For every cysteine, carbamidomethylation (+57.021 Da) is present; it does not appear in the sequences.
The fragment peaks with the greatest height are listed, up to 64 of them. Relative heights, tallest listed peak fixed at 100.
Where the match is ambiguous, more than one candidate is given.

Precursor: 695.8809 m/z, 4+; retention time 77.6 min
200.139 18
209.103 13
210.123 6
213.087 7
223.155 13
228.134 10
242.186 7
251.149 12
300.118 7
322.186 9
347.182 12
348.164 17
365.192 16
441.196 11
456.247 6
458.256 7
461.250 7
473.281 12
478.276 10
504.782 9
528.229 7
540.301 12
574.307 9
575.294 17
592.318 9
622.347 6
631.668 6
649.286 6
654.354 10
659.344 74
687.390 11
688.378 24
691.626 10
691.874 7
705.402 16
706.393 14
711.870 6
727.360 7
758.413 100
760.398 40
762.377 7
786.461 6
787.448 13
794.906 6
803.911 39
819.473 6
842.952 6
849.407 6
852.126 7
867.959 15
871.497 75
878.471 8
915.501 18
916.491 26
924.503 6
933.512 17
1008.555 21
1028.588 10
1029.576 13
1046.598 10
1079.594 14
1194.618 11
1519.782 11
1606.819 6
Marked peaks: 200.139: a2; 209.103: int(AH); 210.123: b2-H2O; 213.087: int(PD); 223.155: int(HI-CO); 228.134: b2; 242.186: int(IK); 251.149: int(HI); 300.118: int(SPD); 322.186: int(AHL); 347.182: b3-H2O; 348.164: b3-NH3; 365.192: b3; 441.196: int(PDLD); 456.247: int(NIVE); 458.256: b8-H2O²⁺; 461.250: b4-NH3; 473.281: y4; 478.276: b4; 504.782: y9²⁺; 540.301: y10²⁺; 574.307: b5-H2O; 575.294: b5-NH3; 592.318: b5; 654.354: y12²⁺; 659.344: y6; 687.390: b6-H2O; 688.378: b6-NH3; 691.626: precursor-NH3⁴⁺; 691.874: precursor-NH3⁴⁺ 13C; 705.402: b6; 711.870: y13²⁺; 758.413: y7; 760.398: y14²⁺; 786.461: b7-H2O; 787.448: b7-NH3; 794.906: y15-H2O²⁺; 803.911: y15²⁺; 842.952: b15-NH3²⁺; 867.959: y16²⁺; 871.497: y8; 878.471: b16-NH3²⁺; 915.501: b8-H2O; 916.491: b8-NH3; 924.503: y17²⁺; 933.512: b8; 1008.555: y9; 1028.588: b9-H2O; 1029.576: b9-NH3; 1046.598: b9; 1079.594: y10; 1194.618: y11; 1519.782: y14; 1606.819: y15
Top candidate: QVHINIVEIKSPDLDAHLVGENIAR (prob. 99%)
Elemental formula: C122H202N36O38 | Monoisotopic mass: 2779.4981 Da | Precursor error: -1.3 ppm | Share of listed intensity explained: 93% | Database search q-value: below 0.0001 | Taxon: Streptococcus mutans | Measured neutral mass: 2779.494 Da | Order not fixed by the main ion series: Q1-V2, V7-E8, G20-E21, N22-R25

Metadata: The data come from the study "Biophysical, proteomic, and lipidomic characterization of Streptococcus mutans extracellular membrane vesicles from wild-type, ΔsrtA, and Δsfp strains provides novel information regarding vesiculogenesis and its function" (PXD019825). The sample was prepared from Streptococcus mutans serotype C. Proteins were subjected to digestion with trypsin. Instrument of acquisition: Q Exactive HF.